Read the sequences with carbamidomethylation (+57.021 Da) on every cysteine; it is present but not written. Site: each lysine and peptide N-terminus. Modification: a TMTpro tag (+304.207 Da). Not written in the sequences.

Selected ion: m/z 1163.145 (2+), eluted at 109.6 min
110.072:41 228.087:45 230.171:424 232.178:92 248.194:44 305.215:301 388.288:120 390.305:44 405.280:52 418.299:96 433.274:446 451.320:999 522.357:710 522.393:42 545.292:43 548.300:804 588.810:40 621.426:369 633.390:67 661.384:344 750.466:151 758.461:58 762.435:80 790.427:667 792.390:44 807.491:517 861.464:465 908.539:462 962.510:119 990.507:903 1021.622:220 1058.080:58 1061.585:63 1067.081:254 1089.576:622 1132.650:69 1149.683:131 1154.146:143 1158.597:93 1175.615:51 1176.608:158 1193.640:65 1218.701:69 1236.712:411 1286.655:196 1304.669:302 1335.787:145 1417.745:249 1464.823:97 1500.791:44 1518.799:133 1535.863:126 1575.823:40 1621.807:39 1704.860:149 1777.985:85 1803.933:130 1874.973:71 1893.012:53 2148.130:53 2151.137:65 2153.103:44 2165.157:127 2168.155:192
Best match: QDLEAEVSQLTGEVAK, firm, 99%
Elemental formula: C88[13C]14H171N21[15N]4O35
Calculated mass: 2324.2721 Da
Share of listed intensity explained: 84%
Cleavages seen: 15 of 15
Protein: Protein diaphanous homolog 1 (DIAPH1, O60610)
Protein positions: 535-550
Protein's organism: Homo sapiens
Neutral mass: 2324.275 Da
Stretches of unproven order: none
Assigned peaks:
110.072 41 ?
228.087 45 ?
230.171 424 ?
232.178 92 ?
248.194 44 ?
305.215 301 intact tag
388.288 120 ?
390.305 44 ?
405.280 52 a1+
418.299 96 ?
433.274 446 b1+
451.320 999 y1+
522.357 710 y2+
522.393 42 ?
545.292 43 ?
548.300 804 b2+
588.810 40 ?
621.426 369 y3+
633.390 67 a3+
661.384 344 b3+
750.466 151 y4+
758.461 58 ?
762.435 80 a4+
790.427 667 b4+
792.390 44 ?
807.491 517 y5+
861.464 465 b5+
908.539 462 y6+
962.510 119 a6+
990.507 903 b6+
1021.622 220 y7+
1058.080 58 ?
1061.585 63 a7+
1067.081 254 ?
1089.576 622 b7+
1132.650 69 y8-NH3+
1149.683 131 y8+
1154.146 143 parent-H2O++
1158.597 93 b8-H2O+
1175.615 51 ?
1176.608 158 b8+
1193.640 65 ?
1218.701 69 y9-H2O+
1236.712 411 y9+
1286.655 196 b9-H2O+
1304.669 302 b9+
1335.787 145 y10+
1417.745 249 b10+
1464.823 97 y11+
1500.791 44 b11-H2O+
1518.799 133 b11+
1535.863 126 y12+
1575.823 40 b12+
1621.807 39 ?
1704.860 149 b13+
1777.985 85 y14+
1803.933 130 b14+
1874.973 71 b15+
1893.012 53 y15+
2148.130 53 ?
2151.137 65 ?
2153.103 44 ?
2165.157 127 ?
2168.155 192 ?

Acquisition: Cells lysed in strong lysis buffer, trypsin digestion, TMT labelling, glycopeptide enrichment with phenylboronic acid beads (glyco proteome), off-line pre-fractionation, nano-LC-MS/MS on Orbitrap (Q Exactive Plus / Exploris 480). Cleavage enzyme: trypsin. Ions fragmented via HCD.